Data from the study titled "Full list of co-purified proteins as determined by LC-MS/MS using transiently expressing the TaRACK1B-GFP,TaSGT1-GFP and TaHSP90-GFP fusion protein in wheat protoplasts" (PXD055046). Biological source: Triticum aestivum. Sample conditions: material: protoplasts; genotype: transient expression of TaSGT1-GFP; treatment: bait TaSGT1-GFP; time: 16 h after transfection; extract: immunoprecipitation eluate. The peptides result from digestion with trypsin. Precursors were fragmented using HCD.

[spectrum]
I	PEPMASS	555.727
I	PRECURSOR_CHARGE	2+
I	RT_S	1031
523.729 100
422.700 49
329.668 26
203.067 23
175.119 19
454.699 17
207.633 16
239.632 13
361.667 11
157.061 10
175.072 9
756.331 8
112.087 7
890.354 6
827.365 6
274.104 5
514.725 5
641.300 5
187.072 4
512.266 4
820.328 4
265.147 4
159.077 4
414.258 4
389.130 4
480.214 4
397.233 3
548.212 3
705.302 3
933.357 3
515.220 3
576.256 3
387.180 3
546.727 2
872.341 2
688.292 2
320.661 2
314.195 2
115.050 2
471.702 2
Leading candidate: SDADEDM[+15.9949]RR
Confidence in the match: high
Runners-up: n/a
Modifications: oxidation on M7
Backbone bonds with an ion: 4 of 8
Peptide ends: one end was not made by the enzyme
Residues whose order the peaks leave open: S1-D2, E5-R8
Assigned peaks: 112.087 [Imm-R-NH3] | 175.072 [a2] | 175.119 [y1] | 203.067 [b2] | 274.104 [b3] | 314.195 [y2-NH3] | 329.668 [y5-CH4SO²⁺] | 361.667 [y5²⁺] | 389.130 [b4] | 414.258 [y3-CH4SO] | 422.700 [y7-CH4SO²⁺] | 454.699 [y7²⁺] | 523.729 [precursor-CH4SO²⁺] | 546.727 [precursor-H2O²⁺] | 548.212 [int EDM[+15.9949]R] | 576.256 [y4-NH3] | 705.302 [y5-NH3] | 820.328 [y6-NH3] | 872.341 [b8-CH4SO]